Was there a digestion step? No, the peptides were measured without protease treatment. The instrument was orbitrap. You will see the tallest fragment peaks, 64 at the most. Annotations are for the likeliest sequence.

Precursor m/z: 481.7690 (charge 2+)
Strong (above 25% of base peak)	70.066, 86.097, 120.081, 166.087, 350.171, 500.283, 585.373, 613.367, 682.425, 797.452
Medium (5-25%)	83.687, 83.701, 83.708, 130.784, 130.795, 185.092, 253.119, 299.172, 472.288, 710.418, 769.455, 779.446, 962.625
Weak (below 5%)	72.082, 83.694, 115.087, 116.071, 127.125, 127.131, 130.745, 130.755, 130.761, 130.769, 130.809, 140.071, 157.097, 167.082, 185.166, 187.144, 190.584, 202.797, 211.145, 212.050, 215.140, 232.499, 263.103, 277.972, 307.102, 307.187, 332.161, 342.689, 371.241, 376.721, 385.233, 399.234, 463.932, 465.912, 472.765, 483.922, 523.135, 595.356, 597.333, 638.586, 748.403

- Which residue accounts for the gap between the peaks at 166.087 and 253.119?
  Between the peaks lies a gap of 87.032, matching serine (S), for which the residue mass is 87.032.

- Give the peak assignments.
  m/z 166.087: y1
m/z 253.119: y2
m/z 350.171: y3
m/z 748.403: y6
m/z 215.140: b2
m/z 371.241: b3
m/z 500.283: b4
m/z 613.367: b5
m/z 307.187: b5^2
m/z 710.418: b6
m/z 797.452: b7
m/z 399.234: b7^2
m/z 332.161: y3-H2O
m/z 595.356: b5-H2O
m/z 779.446: b7-H2O
m/z 187.144: a2
m/z 472.288: a4
m/z 585.373: a5
m/z 682.425: a6
m/z 769.455: a7
m/z 472.765: prec-H2O^2
m/z 157.097: int(PS-CO)
m/z 167.082: int(PS-H2O)
m/z 185.092: int(PS)
m/z 211.145: int(LP)
m/z 70.066: imm(P)
m/z 86.097: imm(L/I)
m/z 120.081: imm(F)

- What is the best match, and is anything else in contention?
  LTRELPSF (prob. 98%)